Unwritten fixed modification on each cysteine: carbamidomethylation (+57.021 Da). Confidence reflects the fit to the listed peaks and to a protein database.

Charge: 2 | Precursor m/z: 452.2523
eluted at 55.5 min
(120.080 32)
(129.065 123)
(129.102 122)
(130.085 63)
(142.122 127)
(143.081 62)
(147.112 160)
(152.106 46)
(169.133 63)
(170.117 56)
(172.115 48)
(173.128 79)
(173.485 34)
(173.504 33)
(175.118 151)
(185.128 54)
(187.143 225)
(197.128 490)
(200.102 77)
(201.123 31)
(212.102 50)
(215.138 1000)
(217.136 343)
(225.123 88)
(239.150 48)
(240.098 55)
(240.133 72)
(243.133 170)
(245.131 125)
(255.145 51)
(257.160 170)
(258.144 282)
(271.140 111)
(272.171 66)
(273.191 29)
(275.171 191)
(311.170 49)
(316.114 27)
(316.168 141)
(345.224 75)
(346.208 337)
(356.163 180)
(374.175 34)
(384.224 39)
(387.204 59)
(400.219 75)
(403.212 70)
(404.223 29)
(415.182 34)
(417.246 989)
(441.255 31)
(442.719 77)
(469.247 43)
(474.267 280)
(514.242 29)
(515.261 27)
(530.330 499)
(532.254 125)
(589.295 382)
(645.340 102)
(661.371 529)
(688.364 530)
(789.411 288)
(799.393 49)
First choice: EIMIAAQK
Match confidence: 99%
Modifications: none | Molecular formula: C39H70N10O12S | Calculated monoisotopic mass: 902.4895 Da | Error: +0.6 ppm | Matched intensity: 59% | Precursor neutral mass: 902.490 Da
Fragment assignments: 147.11 is y1, 275.17 is y2, 346.21 is y3, 417.25 is y4, 530.33 is y5, 661.37 is y6, 243.13 is b2, 374.18 is b3, 129.10 is y1-H2O, 130.09 is y1-NH3, 257.16 is y2-H2O, 258.14 is y2-NH3, 400.22 is y4-NH3, 225.12 is b2-H2O, 356.16 is b3-H2O, 469.25 is b4-H2O, 215.14 is a2, 143.08 is internal AA, 185.13 is internal IA, 200.10 is internal AQ, 217.14 is internal IM-CO, 245.13 is internal IM, 271.14 is internal AAQ, 316.17 is internal MIA, 384.22 is internal IAAQ, 387.20 is internal MIAA
Probable second peptide in the scan: LTVDEAVR (2+), giving 175.12 is y1, 345.22 is y3, 474.27 is y4, 589.30 is y5, 688.36 is y6, 789.41 is y7

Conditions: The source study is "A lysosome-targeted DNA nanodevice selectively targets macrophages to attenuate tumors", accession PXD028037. organism=Mus musculus. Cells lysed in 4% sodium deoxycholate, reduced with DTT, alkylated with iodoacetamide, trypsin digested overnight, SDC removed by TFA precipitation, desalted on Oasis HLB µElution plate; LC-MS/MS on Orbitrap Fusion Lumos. Digestion was done with trypsin. Spectra were acquired by HCD fragmentation; the instrument was Orbitrap Fusion Lumos.